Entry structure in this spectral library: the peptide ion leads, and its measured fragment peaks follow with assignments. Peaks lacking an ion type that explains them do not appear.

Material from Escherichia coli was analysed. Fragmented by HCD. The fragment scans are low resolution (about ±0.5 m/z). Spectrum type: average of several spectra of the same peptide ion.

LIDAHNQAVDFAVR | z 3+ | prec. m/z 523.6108
227.14	19 <b(2)>
345.27	19 <y(3)>
492.32	82 <y(4)>
493.38	18 <y(4) 13C>
578.98	79 <y(10)^2>
607.33	100 <y(5)>
608.39	26 <y(5) 13C>
614.36	30 <y(11)^2>
672.09	93 <y(12)^2>
688.40	16 <y(6)-18>
706.46	51 <y(6)>
707.53	23 <y(6) 13C>
728.53	57 <y(13)^2>
777.47	36 <y(7)>
778.39	18 <y(7) 13C>
863.46	12 <b(8)>
905.57	25 <y(8)>
1019.57	66 <y(9)>
1020.52	31 <y(9) 13C>
Conf.: 99%

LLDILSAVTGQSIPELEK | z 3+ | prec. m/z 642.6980
227.19	27 <b(2)>
258.19	7 <y(2)-18>
276.20	7 <y(2)>
308.20	10 <y(5)^2>
342.25	29 <b(3)>
371.21	5 <y(3)-18>
389.25	10 <y(3)>
427.28	8 <a(4)>
455.30	15 <b(4)>
500.34	8 <y(4)-18>
518.35	6 <y(4)>
540.37	5 <a(5)>
568.37	7 <b(5)>
597.32	8 <y(5)-18>
615.39	100 <y(5)>
616.39	36 <y(5) 13C>
655.41	6 <b(6)>
708.41	11 <b(7)-18>
726.43	8 <b(7)>
728.47	18 <y(6)>
729.46	7 <y(6) 13C>
815.44	34 <y(7)>
816.45	16 <y(7) 13C>
825.38	6 <b(8)>
926.49	8 <b(9) or y(8)-17>
943.56	6 <y(8)>
1000.56	18 <y(9)>
1001.56	10 <y(9) 13C>
1101.51	18 <y(10)>
1102.56	11 <y(10) 13C>
Conf.: 99%

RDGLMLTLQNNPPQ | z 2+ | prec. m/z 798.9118
129.05	14 <y(1)-18 or a(1)>
244.00	28 <y(2) or a(2)>
272.02	19 <b(2)>
341.21	100 <y(3)>
442.15	12 <b(4)>
573.39	15 <b(5)>
686.41	14 <b(6)>
900.51	24 <b(8)>
1028.46	11 <b(9)>
1142.62	18 <b(10)>
1228.67	14 <a(11)>
1239.66	27 <b(11)-17>
1256.64	72 <b(11)>
1257.54	13 <b(11) 13C>
Conf.: 99%

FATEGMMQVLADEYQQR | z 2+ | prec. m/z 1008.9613
619.25	13 <b(6)-18>
723.37	21 <y(5)>
838.40	32 <y(6)>
839.38	12 <y(6) 13C>
909.43	44 <y(7)>
977.44	14 <b(9)-18>
1022.53	100 <y(8)>
1023.53	30 <y(8) 13C>
1121.60	53 <y(9)>
1122.73	15 <y(9) 13C>
1232.60	11 <y(10)-17>
1249.63	42 <y(10)>
1250.73	10 <y(10) 13C>
1380.64	35 <y(11)>
1511.73	9 <y(12)>
1568.85	15 <y(13)>
Conf.: 99%